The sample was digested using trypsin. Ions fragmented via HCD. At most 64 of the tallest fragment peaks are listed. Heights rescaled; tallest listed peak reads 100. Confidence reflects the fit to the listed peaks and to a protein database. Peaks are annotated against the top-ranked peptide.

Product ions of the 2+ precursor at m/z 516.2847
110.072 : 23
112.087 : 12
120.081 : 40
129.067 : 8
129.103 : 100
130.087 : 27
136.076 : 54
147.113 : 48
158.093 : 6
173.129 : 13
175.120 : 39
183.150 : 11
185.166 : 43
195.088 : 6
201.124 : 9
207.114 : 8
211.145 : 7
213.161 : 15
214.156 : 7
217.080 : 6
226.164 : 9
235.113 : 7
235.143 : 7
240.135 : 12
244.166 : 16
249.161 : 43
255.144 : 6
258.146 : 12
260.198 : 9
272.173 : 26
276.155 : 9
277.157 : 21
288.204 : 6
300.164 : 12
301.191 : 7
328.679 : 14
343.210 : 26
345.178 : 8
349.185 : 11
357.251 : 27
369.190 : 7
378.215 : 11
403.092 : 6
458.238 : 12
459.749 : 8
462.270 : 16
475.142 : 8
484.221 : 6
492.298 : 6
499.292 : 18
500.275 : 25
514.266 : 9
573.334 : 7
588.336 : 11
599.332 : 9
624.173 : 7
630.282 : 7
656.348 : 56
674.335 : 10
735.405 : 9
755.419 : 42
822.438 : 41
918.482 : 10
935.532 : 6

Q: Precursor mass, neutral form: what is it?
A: A neutral mass of 1030.555 Da follows from (m/z − 1.00728) × 2.

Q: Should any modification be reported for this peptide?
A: Nope.

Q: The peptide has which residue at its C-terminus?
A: The residue is arginine (R).

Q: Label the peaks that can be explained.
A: 656.348 -> y6; 136.076 -> immonium Y; 249.161 -> a2; 755.419 -> y7; 175.120 -> y1; 110.072 -> immonium H; 277.157 -> b2; 462.270 -> y4; 328.679 -> y6²⁺; 112.087 -> immonium R-NH3; 300.164 -> y5²⁺; 378.215 -> y7²⁺; 349.185 -> y3; 918.482 -> y8; 599.332 -> y5; 459.749 -> y8²⁺; 158.093 -> y1-NH3

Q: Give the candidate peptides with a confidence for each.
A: LYVGHLSSR
Probability: 99%
Could also be: none found